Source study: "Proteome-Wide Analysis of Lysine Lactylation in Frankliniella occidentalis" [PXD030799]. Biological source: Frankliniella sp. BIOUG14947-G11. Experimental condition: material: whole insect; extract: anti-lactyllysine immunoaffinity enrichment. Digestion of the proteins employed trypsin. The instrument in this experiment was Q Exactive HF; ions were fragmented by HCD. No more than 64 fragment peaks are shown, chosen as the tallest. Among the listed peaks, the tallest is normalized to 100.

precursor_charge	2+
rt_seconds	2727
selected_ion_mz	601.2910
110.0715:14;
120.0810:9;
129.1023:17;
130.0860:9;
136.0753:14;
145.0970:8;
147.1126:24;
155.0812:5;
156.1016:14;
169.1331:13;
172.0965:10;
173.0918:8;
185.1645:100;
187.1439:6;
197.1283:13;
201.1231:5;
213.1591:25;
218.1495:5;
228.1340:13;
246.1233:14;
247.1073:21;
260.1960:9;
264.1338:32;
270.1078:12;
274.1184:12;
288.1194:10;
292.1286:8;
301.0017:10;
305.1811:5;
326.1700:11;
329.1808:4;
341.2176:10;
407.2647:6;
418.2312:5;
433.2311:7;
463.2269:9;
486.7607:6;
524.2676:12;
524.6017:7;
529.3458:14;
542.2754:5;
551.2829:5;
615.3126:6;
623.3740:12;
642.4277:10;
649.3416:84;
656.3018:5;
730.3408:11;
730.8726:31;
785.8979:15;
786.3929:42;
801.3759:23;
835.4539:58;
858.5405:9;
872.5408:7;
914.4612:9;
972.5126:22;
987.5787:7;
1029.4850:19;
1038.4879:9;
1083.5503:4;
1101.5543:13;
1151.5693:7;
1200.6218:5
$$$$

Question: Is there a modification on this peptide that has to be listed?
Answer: No modifications to list.

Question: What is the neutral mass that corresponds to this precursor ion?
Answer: Using (m/z − 1.00728) × 2, the mass is 1200.567 Da.

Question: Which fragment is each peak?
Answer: 120.0810 F immonium, 129.1023 y1-H2O, 130.0860 y1-NH3, 136.0753 Y immonium, 145.0970 a2, 147.1126 y1, 155.0812 b2-H2O, 173.0918 b2, 201.1231 y2-NH3, 218.1495 y2, 270.1078 b3-H2O, 288.1194 b3, 305.1811 y3, 615.3126 y5, 730.3408 y6, 801.3759 y7, 914.4612 y8, 1029.4850 y9

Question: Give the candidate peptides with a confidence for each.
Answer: ATDLADFYSAK
ID confidence: 99%

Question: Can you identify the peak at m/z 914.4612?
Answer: m/z 914.4612 corresponds to y8, i.e. the last 8 residues (LADFYSAK), charge 1+.